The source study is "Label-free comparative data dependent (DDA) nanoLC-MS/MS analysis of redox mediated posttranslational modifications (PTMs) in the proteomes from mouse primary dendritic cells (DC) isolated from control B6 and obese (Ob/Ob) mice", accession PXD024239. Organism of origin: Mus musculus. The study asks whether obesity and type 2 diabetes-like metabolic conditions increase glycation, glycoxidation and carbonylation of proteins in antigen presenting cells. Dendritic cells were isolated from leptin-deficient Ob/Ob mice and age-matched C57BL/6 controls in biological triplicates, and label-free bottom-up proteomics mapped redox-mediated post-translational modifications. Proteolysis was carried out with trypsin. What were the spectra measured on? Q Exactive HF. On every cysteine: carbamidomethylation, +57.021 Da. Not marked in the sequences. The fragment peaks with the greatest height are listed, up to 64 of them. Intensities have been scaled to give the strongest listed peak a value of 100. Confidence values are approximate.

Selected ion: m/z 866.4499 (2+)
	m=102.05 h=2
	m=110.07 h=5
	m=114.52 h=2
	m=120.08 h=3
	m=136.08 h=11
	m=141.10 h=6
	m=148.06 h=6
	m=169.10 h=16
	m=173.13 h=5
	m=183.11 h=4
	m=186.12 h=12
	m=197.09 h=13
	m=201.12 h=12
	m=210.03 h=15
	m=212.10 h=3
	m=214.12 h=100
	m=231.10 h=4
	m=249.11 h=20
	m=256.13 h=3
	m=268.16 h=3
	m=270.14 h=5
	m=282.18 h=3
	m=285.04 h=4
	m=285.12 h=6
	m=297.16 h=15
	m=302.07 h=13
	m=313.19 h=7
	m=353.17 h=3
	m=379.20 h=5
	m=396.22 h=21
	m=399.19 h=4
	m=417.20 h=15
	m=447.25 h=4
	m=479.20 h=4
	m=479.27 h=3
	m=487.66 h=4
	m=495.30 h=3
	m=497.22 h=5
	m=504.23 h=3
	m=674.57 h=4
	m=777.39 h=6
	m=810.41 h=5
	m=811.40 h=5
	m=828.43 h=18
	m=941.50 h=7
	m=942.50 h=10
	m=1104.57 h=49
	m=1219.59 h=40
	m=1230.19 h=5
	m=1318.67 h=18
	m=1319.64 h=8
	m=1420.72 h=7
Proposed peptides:
* VNVTVDYIRPASPATE 99%
Mods: none | Elemental formula: C76H122N20O26 | Monoisotopic mass: 1730.8839 Da | Precursor error: +0.8 ppm | Backbone bonds with an ion: 11 of 15 | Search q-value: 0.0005 | Protein match: Staphylococcal nuclease domain-containing protein 1 (Snd1, Q78PY7) | Protein's organism: Mus musculus | Order not fixed by the main ion series: V1-N2, R9-A11, P13-A14
Ions assigned:
	m=102.05 h=2 "imm E"
	m=110.07 h=5 "?"
	m=114.52 h=2 "?"
	m=120.08 h=3 "?"
	m=136.08 h=11 "imm Y"
	m=141.10 h=6 "int. PA-CO"
	m=148.06 h=6 "y1"
	m=169.10 h=16 "int. PA"
	m=173.13 h=5 "int. VT-CO"
	m=183.11 h=4 "int. VT-H2O"
	m=186.12 h=12 "a2"
	m=197.09 h=13 "b2-NH3"
	m=201.12 h=12 "int. VT"
	m=210.03 h=15 "?"
	m=212.10 h=3 "?"
	m=214.12 h=100 "b2"
	m=231.10 h=4 "y2-H2O"
	m=249.11 h=20 "y2"
	m=256.13 h=3 "int. PAS"
	m=268.16 h=3 "?"
	m=270.14 h=5 "int. PAT"
	m=282.18 h=3 "?"
	m=285.04 h=4 "?"
	m=285.12 h=6 "?"
	m=297.16 h=15 "?"
	m=302.07 h=13 "?"
	m=313.19 h=7 "b3"
	m=353.17 h=3 "?"
	m=379.20 h=5 "?"
	m=396.22 h=21 "b4-H2O"
	m=399.19 h=4 "y4-H2O"
	m=417.20 h=15 "y4"
	m=447.25 h=4 "?"
	m=479.20 h=4 "?"
	m=479.27 h=3 "?"
	m=487.66 h=4 "?"
	m=495.30 h=3 "b5-H2O"
	m=497.22 h=5 "?"
	m=504.23 h=3 "y5"
	m=674.57 h=4 "?"
	m=777.39 h=6 "?"
	m=810.41 h=5 "y8-H2O"
	m=811.40 h=5 "y8-NH3"
	m=828.43 h=18 "y8"
	m=941.50 h=7 "y9"
	m=942.50 h=10 "?"
	m=1104.57 h=49 "y10"
	m=1219.59 h=40 "y11"
	m=1230.19 h=5 "?"
	m=1318.67 h=18 "y12"
	m=1319.64 h=8 "?"
	m=1420.72 h=7 "?"